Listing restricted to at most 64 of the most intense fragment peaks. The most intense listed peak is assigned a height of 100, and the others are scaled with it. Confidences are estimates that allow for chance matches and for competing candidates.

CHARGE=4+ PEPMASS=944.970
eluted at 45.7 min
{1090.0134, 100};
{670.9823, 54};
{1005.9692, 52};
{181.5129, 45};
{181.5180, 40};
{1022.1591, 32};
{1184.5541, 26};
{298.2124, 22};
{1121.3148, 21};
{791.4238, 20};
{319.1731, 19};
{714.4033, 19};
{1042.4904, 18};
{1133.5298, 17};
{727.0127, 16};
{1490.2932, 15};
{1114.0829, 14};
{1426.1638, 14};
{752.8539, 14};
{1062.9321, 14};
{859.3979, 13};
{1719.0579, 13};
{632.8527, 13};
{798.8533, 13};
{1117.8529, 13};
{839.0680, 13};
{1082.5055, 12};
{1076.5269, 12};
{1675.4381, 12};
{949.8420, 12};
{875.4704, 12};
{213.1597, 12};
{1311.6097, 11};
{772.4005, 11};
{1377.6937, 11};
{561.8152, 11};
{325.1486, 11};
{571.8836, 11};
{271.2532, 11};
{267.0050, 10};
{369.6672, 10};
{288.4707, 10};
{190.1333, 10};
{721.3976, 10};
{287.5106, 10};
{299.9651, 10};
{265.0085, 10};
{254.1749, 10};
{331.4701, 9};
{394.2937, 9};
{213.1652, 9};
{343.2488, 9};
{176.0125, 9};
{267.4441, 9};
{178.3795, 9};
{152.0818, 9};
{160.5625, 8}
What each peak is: 1090.01 [y21²⁺], 670.98 [y19³⁺], 1005.97 [y19²⁺], 298.21 [b3], 319.17 [y3], 714.40 [b7], 1133.53 [y22²⁺], 727.01 [y21³⁺], 1426.16 [y28-H2O²⁺]
Proposed sequence: LALVTTDPPNVAAFTSPAPPTPDC[+57.0215]PGRLDLGNSDGSR [about even, 60%]

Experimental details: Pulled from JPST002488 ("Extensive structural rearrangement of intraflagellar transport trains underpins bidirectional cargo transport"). Source species: Chlamydomonas reinhardtii. Proteins were subjected to digestion with trypsin. The instrument was Orbitrap Eclipse.